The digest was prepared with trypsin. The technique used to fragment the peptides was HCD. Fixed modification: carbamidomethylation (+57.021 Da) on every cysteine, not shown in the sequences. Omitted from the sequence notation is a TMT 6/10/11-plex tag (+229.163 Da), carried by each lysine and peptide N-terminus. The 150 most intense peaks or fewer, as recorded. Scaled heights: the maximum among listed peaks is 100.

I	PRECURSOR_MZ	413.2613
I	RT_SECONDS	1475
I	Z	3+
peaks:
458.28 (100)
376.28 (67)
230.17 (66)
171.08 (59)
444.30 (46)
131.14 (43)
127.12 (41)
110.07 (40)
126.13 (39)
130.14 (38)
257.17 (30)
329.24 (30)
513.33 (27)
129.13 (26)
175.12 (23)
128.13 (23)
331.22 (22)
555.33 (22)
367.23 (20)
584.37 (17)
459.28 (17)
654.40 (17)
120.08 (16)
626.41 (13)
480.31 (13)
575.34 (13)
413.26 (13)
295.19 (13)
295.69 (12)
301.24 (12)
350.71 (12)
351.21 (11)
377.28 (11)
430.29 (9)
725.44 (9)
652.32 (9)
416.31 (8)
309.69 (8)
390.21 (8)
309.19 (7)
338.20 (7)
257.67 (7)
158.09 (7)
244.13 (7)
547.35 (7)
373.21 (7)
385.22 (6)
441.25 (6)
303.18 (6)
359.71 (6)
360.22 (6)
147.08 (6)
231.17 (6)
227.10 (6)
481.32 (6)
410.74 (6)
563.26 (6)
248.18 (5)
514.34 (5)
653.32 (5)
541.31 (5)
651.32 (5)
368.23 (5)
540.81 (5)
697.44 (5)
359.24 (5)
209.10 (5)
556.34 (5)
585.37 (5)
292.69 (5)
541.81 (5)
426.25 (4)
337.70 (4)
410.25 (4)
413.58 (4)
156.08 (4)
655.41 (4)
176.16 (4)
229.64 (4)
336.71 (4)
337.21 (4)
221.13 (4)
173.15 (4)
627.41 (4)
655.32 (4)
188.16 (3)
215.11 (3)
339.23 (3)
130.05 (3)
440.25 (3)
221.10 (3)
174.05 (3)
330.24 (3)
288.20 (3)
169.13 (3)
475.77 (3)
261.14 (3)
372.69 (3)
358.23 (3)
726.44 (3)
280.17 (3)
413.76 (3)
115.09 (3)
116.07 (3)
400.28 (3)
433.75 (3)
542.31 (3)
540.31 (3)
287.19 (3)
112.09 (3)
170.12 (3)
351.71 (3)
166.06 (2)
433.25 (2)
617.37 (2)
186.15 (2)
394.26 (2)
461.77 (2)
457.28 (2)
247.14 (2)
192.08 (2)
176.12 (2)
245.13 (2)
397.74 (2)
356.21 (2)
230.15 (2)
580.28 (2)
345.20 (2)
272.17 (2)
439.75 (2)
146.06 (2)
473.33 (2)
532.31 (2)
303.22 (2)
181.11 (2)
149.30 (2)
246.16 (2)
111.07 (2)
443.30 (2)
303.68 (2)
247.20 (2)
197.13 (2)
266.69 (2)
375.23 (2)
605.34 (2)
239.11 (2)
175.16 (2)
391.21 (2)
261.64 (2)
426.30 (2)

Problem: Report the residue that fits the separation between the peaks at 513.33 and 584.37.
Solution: Spacing 71.04 -> alanine (A), residue mass 71.04.

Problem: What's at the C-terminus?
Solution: Lysine, i.e. K.

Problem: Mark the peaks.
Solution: {"376.28": "y1 +K", "513.33": "y2 +H", "257.17": "y2++", "584.37": "y3 +A", "292.69": "y3++", "329.24": "b1 +V", "458.28": "b2 +E", "555.33": "b3 +P", "654.40": "b4 +V", "725.44": "b5 +A", "301.24": "a1", "430.29": "a2", "626.41": "a4", "697.44": "a5", "110.07": "H immonium", "230.17": "whole tag", "126.13": "reporter", "127.12": "reporter", "128.13": "reporter", "129.13": "reporter", "130.14": "reporter", "131.14": "reporter", "111.07": "H immonium iso1", "231.17": "whole tag iso1", "257.67": "y2++ iso1", "330.24": "b1 iso1", "377.28": "y1 iso1", "459.28": "b2 iso1", "514.34": "y2 iso1", "556.34": "b3 iso1", "585.37": "y3 iso1", "627.41": "a4 iso1", "655.41": "b4 iso1", "726.44": "b5 iso1"}

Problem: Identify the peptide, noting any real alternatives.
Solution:
- VEPVAHK, 95%

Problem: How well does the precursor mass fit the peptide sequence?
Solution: Error in ppm: +2.0 (calculated m/z 413.2605).